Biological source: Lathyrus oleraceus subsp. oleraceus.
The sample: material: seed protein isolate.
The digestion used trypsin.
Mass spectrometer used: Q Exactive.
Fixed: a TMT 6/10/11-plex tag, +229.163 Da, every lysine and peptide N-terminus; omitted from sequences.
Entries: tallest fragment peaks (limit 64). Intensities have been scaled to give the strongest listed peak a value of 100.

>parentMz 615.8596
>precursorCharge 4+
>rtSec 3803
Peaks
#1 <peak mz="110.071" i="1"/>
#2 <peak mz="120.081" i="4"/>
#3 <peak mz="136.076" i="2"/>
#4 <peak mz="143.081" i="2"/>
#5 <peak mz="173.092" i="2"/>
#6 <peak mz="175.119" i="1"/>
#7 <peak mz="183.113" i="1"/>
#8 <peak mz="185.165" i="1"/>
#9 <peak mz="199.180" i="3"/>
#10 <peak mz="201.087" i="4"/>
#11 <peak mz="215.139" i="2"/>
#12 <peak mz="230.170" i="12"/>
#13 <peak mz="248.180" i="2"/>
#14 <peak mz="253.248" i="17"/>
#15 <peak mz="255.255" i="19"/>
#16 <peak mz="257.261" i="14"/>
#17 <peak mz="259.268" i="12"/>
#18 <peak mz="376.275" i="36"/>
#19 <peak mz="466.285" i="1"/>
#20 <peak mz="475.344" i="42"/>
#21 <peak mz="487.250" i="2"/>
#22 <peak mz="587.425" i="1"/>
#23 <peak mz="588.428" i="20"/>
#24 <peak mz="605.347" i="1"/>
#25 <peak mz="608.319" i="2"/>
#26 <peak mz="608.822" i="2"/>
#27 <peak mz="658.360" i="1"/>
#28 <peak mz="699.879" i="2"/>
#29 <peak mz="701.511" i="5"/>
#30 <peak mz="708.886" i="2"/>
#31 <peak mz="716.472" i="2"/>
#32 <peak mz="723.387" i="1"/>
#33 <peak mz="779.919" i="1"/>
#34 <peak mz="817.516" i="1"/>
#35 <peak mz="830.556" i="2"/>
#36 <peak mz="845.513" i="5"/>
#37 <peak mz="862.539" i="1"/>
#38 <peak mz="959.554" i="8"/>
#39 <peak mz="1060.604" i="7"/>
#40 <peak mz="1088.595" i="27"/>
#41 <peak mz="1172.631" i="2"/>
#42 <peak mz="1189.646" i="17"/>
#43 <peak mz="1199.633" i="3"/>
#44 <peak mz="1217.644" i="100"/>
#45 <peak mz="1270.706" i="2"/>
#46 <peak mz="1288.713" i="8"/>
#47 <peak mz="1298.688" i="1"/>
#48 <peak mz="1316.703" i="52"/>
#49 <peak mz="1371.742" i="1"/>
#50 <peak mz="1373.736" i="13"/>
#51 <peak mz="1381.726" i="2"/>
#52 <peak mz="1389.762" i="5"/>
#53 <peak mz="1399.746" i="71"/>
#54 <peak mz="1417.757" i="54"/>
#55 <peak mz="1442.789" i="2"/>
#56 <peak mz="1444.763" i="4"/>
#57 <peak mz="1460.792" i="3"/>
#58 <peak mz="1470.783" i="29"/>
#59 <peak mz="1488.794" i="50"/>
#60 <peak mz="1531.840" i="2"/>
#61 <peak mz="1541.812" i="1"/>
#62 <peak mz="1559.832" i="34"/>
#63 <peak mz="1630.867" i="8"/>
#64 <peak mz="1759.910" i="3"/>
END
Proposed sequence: KEENEEVTAAAELLVK - 0.99
PTMs: only the fixed ones; Molecular formula: C100[13C]12H189N22[15N]3O35; Calculated monoisotopic mass: 2459.4092 Da; Mass error: +0.1 ppm; Matched intensity: 83%; Backbone bonds with an ion: 15 of 15; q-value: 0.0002; Protein: Ran-binding protein 1 c (KIW84_012648, A0A9D5BI24); Location: 159-174; Protein's organism: Pisum sativum; Measured neutral mass: 2459.409 Da; Residues the ladder does not order: none
Peaks accounted for: 376.275 = y1; 475.344 = y2; 588.428 = y3; 701.511 = y4; 830.556 = y5; 587.425 = b1; 716.472 = b2; 845.513 = b3; 959.554 = b4; 1088.595 = b5; 1217.644 = b6; 1316.703 = b7; 1417.757 = b8; 1488.794 = b9; 1559.832 = b10; 1630.867 = b11; 1759.910 = b12; 1199.633 = b6-H2O; 1298.688 = b7-H2O; 1399.746 = b8-H2O; 1470.783 = b9-H2O; 1541.812 = b10-H2O; 817.516 = a3; 1060.604 = a5; 1189.646 = a6; 1288.713 = a7; 1389.762 = a8; 1460.792 = a9; 1531.840 = a10; 143.081 = internal-AA; 173.092 = internal-TA; 201.087 = internal-AE; 230.170 = cleaved tag